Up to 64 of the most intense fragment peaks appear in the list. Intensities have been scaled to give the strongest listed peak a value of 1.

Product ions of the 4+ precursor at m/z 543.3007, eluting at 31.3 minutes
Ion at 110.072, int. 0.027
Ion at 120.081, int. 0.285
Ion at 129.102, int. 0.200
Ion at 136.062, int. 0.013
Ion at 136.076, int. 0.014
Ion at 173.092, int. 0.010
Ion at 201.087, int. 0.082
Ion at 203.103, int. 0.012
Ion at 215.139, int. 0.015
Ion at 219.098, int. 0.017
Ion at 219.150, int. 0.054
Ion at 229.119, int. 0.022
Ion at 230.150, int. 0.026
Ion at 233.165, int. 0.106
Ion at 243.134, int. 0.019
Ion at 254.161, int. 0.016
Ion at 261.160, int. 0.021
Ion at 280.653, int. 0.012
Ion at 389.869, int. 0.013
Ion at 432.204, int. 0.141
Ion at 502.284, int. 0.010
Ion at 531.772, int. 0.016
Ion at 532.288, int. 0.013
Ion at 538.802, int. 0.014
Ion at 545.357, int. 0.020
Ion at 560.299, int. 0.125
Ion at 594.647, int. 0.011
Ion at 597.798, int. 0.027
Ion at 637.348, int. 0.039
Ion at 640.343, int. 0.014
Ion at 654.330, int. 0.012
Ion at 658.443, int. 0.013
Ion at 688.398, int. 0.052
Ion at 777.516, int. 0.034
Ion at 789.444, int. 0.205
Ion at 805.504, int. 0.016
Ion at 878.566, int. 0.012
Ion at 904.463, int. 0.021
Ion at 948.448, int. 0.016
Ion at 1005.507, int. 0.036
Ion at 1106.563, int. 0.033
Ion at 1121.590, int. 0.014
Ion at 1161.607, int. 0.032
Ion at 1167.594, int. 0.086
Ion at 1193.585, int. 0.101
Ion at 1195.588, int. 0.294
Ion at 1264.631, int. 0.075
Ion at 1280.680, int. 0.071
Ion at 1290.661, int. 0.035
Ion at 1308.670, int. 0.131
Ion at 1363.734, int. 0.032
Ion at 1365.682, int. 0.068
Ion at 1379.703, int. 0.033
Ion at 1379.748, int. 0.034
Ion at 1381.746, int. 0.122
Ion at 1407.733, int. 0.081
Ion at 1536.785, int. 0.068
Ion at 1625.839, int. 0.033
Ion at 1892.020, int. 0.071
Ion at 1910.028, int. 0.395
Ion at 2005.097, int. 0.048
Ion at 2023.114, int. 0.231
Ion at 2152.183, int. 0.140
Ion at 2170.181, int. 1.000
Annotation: y3 at 432.204; y4 at 560.299; y4++ at 280.653; y5 at 688.398; y6 at 789.444; y7 at 904.463; y8 at 1005.507; y9 at 1106.563; y10 at 1193.585; y11 at 1264.631; y12 at 1365.682; y14 at 1625.839; y15+++ at 594.647; y16 at 1910.028; y16+++ at 637.348; y17 at 2023.114; b2 at 261.160; b4 at 545.357; b5 at 658.443; b6 at 805.504; b12 at 1381.746; y16-H2O at 1892.020; y17-H2O at 2005.097; b12-H2O at 1363.734; a2 at 233.165; a6 at 777.516; parent-H2O++++ at 538.802; parent at 2170.181; TA internal at 173.092; TT internal at 203.103; TK internal at 230.150; PR internal at 254.161; imm(F) at 120.081
First choice: FLKRLFTASTTDTKKPRC[+57.0215] (99%)
Mass error: +0.4 ppm
Bond coverage: 15 of 17
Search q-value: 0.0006
Protein: Transmembrane emp24 domain-containing protein 6 (Tmed6, Q9CQG0)
Measured neutral mass: 2169.174 Da

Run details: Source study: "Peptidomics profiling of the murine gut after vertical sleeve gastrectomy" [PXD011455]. The material is from Mus musculus. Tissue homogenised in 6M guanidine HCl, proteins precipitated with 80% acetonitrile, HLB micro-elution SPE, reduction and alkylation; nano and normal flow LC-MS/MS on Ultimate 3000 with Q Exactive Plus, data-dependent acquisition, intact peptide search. Sample details: extract: 80% acetonitrile supernatant, HLB solid phase extraction, reduced and alkylated peptides. No protease digestion was performed before the peptides were measured.